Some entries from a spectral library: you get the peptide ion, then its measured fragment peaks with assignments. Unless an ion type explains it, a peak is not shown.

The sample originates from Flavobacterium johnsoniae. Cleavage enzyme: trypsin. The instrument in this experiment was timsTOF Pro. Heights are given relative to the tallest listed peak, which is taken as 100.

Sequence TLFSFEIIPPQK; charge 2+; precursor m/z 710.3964
pk 372.23 13 = y3 / pk 390.20 22 = internal FEI / pk 431.23 36 = b4-H2O /
pk 469.28 100 = y4 / pk 503.29 21 = internal FEII / pk 582.36 49 = y5 /
pk 695.44 6 = y6 / pk 820.41 35 = b7-H2O / pk 824.49 52 = y7 /
pk 971.56 7 = y8 / pk 1205.66 17 = y10
Match probability: 99%